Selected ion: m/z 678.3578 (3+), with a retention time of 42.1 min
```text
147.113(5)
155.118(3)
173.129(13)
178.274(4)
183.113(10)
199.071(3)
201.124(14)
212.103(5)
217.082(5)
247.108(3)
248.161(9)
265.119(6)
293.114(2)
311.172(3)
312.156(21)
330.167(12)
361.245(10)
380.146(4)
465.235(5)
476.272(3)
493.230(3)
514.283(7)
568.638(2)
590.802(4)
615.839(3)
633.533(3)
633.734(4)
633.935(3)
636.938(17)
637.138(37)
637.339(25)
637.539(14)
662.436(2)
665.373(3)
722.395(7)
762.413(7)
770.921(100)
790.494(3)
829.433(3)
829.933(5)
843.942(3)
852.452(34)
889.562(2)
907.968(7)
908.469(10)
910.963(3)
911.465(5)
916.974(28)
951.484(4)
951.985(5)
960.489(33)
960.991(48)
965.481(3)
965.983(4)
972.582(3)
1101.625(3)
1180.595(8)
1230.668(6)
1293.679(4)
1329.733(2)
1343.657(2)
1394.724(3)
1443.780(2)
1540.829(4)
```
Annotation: 147.113 y1 +K; 248.161 y2 +T; 361.245 y3 +L; 476.272 y4 +D; 972.582 y8; 1101.625 y9 +E; 1230.668 y10 +E; 615.839 y10 2+; 1329.733 y11 +V; 665.373 y11 2+; 1443.780 y12 +N; 722.395 y12 2+; 1540.829 y13 +P; 770.921 y13 2+; 852.452 y14 2+ +Y; 568.638 y14 3+; 916.974 y15 2+ +E; 960.489 y16 2+ +S; 201.124 b2 +LS; 330.167 b3 +E; 493.230 b4 +Y; 762.413 y13-NH3 2+; 843.942 y14-NH3 2+; 907.968 y15-H2O 2+; 908.469 y15-NH3 2+; 951.484 y16-H2O 2+; 951.985 y16-NH3 2+; 183.113 b2-H2O; 312.156 b3-H2O; 173.129 a2; 465.235 a4; 199.071 internal SE-H2O; 212.103 internal PN; 217.082 internal SE; 265.119 internal EY-CO; 293.114 internal EY; 311.172 internal PNV; 380.146 internal SEY; 960.991 y16 2+ 13C
Shortlist:
1. LSEYPNVEELRNLDLTK | 99%
Modifications: none | Calculated monoisotopic mass: 2032.0477 Da | Precursor error: +1.9 ppm | Matched intensity: 72% | Protein's organism: Homo sapiens | Residues whose order the peaks leave open: L10-L13

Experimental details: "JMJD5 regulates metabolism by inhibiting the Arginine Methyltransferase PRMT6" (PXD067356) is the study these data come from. Species in the dataset: Homo sapiens and Mus musculus. The study asks how the dioxygenase JMJD5 acts on its targets and identifies arginine hydroxylation of ISY1, which then inhibits PRMT6. These runs analyse ISY1 in the presence of wild-type or catalytically dead JMJD5, in triplicate, presumably to detect the JMJD5-dependent hydroxylation. Experimental condition: genotype: JMJD5 wild type. Proteins were subjected to digestion with trypsin. These are HCD spectra acquired on Orbitrap Fusion Lumos.